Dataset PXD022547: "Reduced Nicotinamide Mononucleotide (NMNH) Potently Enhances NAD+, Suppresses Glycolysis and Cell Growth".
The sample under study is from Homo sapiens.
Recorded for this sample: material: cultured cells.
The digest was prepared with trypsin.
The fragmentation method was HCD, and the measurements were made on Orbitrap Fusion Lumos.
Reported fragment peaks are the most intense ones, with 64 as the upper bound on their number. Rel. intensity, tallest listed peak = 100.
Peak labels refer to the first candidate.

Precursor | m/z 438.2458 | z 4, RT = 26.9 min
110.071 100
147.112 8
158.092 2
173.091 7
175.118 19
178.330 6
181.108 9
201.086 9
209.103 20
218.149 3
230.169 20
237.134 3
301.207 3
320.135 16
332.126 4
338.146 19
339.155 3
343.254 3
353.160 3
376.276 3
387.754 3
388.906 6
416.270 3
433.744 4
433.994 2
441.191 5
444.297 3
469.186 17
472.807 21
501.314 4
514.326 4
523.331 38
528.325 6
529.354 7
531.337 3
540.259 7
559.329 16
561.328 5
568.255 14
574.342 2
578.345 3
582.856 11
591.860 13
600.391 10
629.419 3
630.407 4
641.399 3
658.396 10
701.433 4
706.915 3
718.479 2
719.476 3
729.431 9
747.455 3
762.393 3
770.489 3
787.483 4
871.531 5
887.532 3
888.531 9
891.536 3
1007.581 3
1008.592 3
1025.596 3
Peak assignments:
- 110.071: immonium H
- 158.092: y1-NH3
- 173.091: int AE-CO
- 175.118: y1
- 181.108: a2
- 201.086: int AE
- 209.103: b2
- 230.169: tag ion
- 237.134: int VH
- 320.135: b3-H2O
- 332.126: int AEM
- 338.146: b3
- 353.160: b6^2
- 387.754: y4^2
- 433.744: p-H2O^4
- 433.994: p-H2O^4+i
- 441.191: a4
- 444.297: y5^2
- 469.186: b4
- 472.807: y6^2
- 514.326: y7-H2O^2
- 523.331: y7^2
- 540.259: a5
- 568.255: b5
- 582.856: y8-H2O^2
- 591.860: y8^2
- 600.391: int K[TMT6plex]LE
- 629.419: int TGLK[TMT6plex]
- 641.399: y9^2
- 706.915: y10^2
Possible identities:
  HAEMVHTGLK[TMT6plex]LER (0.99)
Mods: a TMT 6/10/11-plex tag on K10
Precursor error: -1.0 ppm
Intensity explained: 71%
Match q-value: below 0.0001
Precursor neutral mass: 1748.954 Da
Stretches of unproven order: H1-A2, K10-E12